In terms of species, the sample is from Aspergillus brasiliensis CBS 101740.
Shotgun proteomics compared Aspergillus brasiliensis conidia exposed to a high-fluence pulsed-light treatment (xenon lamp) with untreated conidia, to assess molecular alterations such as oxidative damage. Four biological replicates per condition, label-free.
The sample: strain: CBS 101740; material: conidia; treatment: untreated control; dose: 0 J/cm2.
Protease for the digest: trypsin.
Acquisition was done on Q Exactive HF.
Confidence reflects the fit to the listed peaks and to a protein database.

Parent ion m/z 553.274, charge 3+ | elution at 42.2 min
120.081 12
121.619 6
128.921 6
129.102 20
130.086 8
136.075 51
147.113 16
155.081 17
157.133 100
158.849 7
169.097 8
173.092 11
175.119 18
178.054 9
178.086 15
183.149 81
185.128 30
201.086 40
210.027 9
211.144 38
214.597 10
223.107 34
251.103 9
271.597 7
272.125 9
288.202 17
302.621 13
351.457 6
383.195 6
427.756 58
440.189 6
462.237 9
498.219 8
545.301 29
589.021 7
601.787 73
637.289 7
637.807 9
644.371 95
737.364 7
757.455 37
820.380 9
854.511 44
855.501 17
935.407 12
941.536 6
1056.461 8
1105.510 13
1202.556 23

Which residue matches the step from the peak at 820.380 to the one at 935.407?
The step is 115.027; aspartate (D) has residue mass 115.027 and matches it.

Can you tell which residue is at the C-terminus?
Lysine (K)

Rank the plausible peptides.
AIAEAPGLDDKDWEK 0.99

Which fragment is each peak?
y1-H2O at 129.102 | y1-NH3 at 130.086 | y1 at 147.113 | a2 at 157.133 | b2 at 185.128 | y3-NH3 2+ at 223.107 | int AEA at 272.125 | y3 at 462.237 | int PGLDD at 498.219 | y10 2+ at 601.787 | y6 at 820.380 | y7 at 935.407 | y9 at 1105.510 | y10 at 1202.556
Probably mixed in: YSPIVQELR (2+, m/z 552.81): y1 at 175.119 | b2 at 251.103 | y2 at 288.202 | y4 at 545.301 | y5 at 644.371 | y6 at 757.455 | y7 at 854.511 | y8 at 941.536